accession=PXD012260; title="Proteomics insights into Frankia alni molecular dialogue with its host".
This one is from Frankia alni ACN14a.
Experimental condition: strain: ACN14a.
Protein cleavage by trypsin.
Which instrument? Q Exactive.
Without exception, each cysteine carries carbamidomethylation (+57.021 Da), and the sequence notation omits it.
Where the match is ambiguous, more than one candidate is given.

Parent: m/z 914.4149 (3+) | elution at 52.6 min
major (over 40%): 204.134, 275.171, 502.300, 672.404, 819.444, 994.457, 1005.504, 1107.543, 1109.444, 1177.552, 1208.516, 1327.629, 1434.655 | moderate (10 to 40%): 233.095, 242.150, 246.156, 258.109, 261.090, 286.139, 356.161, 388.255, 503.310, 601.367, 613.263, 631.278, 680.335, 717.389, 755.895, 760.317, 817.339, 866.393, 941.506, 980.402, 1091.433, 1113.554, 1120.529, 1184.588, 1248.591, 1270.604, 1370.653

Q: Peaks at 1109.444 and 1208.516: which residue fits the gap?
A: The gap amounts to 99.072; the matching residue is valine (V) at residue mass 99.068.

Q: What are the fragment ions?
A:
204.134	y2+ +GK
275.171	y3+ +A
388.255	y4+ +L
502.300	y5+ +N
601.367	y6+ +V
672.404	y7+ +A
819.444	y8+ +M[+15.9949]
1005.504	y10+ +GE
1120.529	y11+ +D
1177.552	y12+ +G
1248.591	y13+ +A
1434.655	y15+ +GE
261.090	b2+ +EM
631.278	b5+ +LQE
760.317	b6+ +E
817.339	b7+ +G
980.402	b8+ +Y
1109.444	b9+ +E
1208.516	b10+ +V
941.506	y10-CH4SO+
1113.554	y12-CH4SO+
1184.588	y13-CH4SO+
1370.653	y15-CH4SO+
356.161	b3-H2O+
613.263	b5-H2O+
1091.433	b9-H2O+
233.095	a2+
242.150	internal LQ
258.109	internal QE
286.139	internal VGE

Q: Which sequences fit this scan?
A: EMLQEEGYEVVGEAGDGEM[+15.9949]AVNLAGK (firm, 99%)

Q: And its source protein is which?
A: Transcriptional regulatory protein PdtaR (FRAAL4619, Q0RGX5), residues 26 to 51.

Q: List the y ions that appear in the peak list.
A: y2, y3, y4, y5, y6, y7, y8, y10, y11, y12, y13 and y15.